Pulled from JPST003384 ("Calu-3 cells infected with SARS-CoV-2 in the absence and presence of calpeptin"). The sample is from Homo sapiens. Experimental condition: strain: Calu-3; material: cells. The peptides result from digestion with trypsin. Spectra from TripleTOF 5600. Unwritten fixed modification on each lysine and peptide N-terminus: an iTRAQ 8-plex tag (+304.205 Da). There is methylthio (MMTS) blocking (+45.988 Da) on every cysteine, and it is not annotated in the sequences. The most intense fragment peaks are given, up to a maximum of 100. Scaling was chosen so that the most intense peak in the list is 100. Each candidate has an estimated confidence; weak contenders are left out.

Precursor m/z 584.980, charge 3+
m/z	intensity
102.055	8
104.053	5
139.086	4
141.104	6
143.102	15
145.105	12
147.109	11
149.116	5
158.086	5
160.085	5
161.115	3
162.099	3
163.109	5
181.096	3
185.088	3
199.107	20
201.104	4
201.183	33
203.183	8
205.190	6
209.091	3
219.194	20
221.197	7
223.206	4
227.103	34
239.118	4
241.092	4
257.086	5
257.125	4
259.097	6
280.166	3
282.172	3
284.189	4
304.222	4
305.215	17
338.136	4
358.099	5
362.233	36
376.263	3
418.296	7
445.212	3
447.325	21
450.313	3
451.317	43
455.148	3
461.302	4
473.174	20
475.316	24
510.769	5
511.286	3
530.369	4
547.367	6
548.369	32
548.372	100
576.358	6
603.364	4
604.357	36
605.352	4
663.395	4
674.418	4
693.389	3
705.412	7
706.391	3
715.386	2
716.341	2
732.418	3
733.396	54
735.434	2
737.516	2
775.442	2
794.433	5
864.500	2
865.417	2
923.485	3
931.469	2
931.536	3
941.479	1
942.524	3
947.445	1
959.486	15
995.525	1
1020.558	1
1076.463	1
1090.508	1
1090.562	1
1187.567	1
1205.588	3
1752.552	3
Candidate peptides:
  GLEEPEMDPK - 99%
PTMs: only the fixed ones; Organism: Homo sapiens; Measured neutral mass: 1751.918 Da
Annotation: 451.317 = y1 +K; 548.372 = y2 +P; 663.395 = y3 +D; 794.433 = y4 +M; 923.485 = y5 +E; 510.769 = y6++ +P; 362.233 = b1 +G; 475.316 = b2 +L; 604.357 = b3 +E; 733.396 = b4 +E; 959.486 = b6 +PE; 715.386 = b4-H2O; 941.479 = b6-H2O; 1187.567 = b8-H2O; 447.325 = a2; 576.358 = a3; 199.107 = EP-CO internal; 209.091 = EP-H2O internal; 227.103 = EP internal; 102.055 = immonium E; 104.053 = immonium M